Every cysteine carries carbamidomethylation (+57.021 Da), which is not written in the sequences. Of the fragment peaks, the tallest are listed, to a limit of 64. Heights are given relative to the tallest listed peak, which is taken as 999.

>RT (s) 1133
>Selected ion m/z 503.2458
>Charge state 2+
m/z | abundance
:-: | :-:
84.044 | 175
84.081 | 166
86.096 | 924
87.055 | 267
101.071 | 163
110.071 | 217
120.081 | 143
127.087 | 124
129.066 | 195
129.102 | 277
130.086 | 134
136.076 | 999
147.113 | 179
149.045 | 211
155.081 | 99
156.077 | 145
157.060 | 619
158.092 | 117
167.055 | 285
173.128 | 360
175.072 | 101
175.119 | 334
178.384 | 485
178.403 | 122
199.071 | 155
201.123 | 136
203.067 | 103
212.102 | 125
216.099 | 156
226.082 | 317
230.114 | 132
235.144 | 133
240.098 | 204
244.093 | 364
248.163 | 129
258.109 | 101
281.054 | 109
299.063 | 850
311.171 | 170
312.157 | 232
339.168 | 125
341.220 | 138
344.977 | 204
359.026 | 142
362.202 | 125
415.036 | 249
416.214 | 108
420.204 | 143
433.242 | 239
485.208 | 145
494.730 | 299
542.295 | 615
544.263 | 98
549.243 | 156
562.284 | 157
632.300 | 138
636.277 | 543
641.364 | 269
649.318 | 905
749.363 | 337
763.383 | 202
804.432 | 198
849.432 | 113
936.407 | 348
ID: (ac)-NSLSEANTK - confident, 99%
Precursor error: -0.4 ppm
Matched intensity: 37%
Backbone bonds with an ion: 8 of 8
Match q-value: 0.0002
Order taken from the database: none
Marked peaks: 84.044 [imm(E-H2O)], 84.081 [imm(K-NH3)], 86.096 [imm(L/I)], 87.055 [imm(N)], 129.066 [a1], 129.102 [y1-H2O], 130.086 [y1-NH3], 147.113 [y1], 157.060 [b1], 216.099 [a2], 226.082 [b2-H2O], 244.093 [b2], 248.163 [y2], 339.168 [b3-H2O], 362.202 [y3], 416.214 [y4-NH3], 433.242 [y4], 494.730 [parent-NH3²⁺], 562.284 [y5], 649.318 [y6], 849.432 [y8]

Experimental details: Sample organism: Homo sapiens. Sample conditions: material: facial skin (microdermabrasion sample). Digestion protease: trypsin. Mass spectrometer: Orbitrap Fusion Lumos. Fragmentation method: HCD.